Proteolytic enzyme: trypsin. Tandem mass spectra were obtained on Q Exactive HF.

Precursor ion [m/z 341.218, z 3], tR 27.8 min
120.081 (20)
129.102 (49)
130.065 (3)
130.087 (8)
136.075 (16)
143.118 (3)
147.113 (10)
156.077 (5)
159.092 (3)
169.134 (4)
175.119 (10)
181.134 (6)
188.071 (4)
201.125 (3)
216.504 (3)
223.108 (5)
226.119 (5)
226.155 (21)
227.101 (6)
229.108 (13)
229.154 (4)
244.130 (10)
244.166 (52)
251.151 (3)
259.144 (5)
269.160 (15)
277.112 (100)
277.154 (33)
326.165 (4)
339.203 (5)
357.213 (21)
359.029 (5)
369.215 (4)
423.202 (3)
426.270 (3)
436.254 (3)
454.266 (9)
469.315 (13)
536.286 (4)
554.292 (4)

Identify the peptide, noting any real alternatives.
KDIPVPKPK
Reliability: confident, 99%

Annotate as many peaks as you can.
147.113 [y1]; 244.166 [y2]; 469.315 [y4]; 244.130 [b2]; 357.213 [b3]; 454.266 [b4]; 129.102 [y1-H2O]; 130.087 [y1-NH3]; 226.155 [y2-H2O]; 226.119 [b2-H2O]; 227.101 [b2-NH3]; 339.203 [b3-H2O]; 436.254 [b4-H2O]; 426.270 [a4]

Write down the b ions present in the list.
b2, b3 and b4.